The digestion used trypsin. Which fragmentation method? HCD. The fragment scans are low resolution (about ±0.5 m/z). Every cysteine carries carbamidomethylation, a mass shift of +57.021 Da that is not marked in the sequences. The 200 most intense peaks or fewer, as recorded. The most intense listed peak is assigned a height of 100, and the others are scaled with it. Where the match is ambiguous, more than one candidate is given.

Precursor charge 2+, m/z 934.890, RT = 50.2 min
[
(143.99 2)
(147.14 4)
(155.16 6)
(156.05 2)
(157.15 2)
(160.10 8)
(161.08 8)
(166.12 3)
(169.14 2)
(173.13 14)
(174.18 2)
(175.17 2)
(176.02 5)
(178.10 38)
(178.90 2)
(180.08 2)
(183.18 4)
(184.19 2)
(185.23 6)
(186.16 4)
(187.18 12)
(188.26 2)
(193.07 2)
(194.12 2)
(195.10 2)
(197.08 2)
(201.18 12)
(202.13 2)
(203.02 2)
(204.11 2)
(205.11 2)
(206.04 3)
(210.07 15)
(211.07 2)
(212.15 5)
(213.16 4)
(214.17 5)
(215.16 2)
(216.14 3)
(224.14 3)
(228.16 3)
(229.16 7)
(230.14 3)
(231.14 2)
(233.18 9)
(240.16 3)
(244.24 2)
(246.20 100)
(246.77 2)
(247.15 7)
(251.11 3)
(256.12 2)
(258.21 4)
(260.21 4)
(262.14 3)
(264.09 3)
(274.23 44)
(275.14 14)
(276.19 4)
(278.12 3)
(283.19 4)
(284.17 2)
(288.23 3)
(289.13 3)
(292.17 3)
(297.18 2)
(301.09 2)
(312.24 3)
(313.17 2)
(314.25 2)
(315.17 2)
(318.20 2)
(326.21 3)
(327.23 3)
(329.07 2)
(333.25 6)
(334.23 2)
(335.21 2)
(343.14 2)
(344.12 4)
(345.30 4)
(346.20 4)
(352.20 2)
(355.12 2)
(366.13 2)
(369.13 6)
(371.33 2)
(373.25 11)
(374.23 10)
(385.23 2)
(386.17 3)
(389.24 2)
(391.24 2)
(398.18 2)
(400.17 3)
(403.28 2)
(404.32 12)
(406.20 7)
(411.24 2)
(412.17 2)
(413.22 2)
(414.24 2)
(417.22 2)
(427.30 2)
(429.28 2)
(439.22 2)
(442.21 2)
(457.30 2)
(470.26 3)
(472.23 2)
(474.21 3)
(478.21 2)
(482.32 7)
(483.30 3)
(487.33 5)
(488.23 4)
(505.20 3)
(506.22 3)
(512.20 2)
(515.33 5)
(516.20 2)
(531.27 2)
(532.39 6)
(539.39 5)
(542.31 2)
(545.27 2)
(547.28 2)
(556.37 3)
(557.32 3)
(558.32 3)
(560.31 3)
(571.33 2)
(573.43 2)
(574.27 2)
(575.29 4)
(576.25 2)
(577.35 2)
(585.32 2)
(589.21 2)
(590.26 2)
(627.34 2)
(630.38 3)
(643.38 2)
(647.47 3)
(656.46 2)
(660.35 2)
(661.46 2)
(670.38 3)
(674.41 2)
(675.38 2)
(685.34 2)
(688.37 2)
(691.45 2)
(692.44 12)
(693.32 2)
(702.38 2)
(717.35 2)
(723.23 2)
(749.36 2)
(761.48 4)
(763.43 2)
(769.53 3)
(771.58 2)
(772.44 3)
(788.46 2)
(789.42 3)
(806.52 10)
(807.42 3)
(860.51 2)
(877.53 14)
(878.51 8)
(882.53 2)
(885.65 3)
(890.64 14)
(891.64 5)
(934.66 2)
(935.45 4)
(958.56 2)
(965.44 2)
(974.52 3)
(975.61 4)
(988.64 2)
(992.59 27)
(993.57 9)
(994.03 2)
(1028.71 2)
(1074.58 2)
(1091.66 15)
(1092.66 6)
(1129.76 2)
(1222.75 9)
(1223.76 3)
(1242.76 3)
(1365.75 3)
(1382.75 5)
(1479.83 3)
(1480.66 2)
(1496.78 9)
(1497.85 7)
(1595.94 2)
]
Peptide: CIVNCMVDANCQAGEK [confident]
Molecular formula: C72H121N23O27S4
Calculated monoisotopic mass: 1867.7685 Da
Bond coverage: 10 of 15
Precursor neutral mass: 1867.765 Da
Cleavage: one end was not made by the enzyme
Peaks accounted for: a2 246.20, b2 274.23, y3 333.25, b3 373.25, y4 404.32, b4 487.33, y5 532.39, b5-NH3 630.38, b5 647.47, y6-H2O 674.41, y6 692.44, y6 M+1 693.32, b6-NH3 761.48, y7-H2O 788.46, y7 806.52, y7 M+1 807.42, b7 or y8 877.53, y9 or b8 992.59, y10-NH3 1074.58, y10 1091.66, y10 M+1 1092.66, y11 1222.75, y11 M+1 1223.76, y12 1382.75, y13 1496.78, y13 M+1 1497.85